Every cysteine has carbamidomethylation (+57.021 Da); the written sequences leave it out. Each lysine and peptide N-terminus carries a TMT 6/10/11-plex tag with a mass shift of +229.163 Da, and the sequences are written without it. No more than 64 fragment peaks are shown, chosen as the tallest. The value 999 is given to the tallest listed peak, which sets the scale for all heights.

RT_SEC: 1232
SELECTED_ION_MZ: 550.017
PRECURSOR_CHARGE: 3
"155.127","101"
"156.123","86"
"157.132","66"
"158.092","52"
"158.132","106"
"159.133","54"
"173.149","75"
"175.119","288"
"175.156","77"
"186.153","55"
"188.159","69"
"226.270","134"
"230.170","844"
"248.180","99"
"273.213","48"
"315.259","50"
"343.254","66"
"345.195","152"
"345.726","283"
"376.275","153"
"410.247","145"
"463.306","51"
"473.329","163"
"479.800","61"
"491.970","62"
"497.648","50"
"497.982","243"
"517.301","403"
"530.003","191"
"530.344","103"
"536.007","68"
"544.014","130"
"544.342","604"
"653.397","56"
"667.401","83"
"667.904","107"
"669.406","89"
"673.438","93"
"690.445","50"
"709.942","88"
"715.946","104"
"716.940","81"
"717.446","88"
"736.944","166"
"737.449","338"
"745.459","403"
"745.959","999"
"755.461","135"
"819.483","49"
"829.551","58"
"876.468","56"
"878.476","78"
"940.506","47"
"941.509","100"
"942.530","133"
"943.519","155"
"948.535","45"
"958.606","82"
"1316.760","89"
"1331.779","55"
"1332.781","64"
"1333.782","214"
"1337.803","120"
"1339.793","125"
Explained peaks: y1 +R (175.119) | y4 +ASK (690.445) | y4^2+ (345.726) | y5 +E (819.483) | y5^2+ (410.247) | y6 +E (948.535) | y7^2+ +K (653.397) | b1 +L (343.254) | b3 +KE (829.551) | b4^2+ +E (479.800) | y1-17 (158.092) | a1 (315.259) | precursor-18^3+ (544.014) | precursor-17^3+ (544.342) | tag ion (230.170)
First choice: LKEEASKR 99%
Modified residues: only the fixed ones; Calculated monoisotopic mass: 1647.0288 Da; Backbone bonds with an ion: 5 of 7; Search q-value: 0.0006; Protein: Structural maintenance of chromosomes protein 1A (SMC1A, Q14683); Organism: Homo sapiens; Neutral mass: 1647.029 Da

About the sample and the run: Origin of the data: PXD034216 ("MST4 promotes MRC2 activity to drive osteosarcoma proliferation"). Sampled organism(s): Homo sapiens. The peptides come from proteins digested with trypsin. Spectra were acquired by HCD fragmentation; the instrument was Orbitrap Fusion.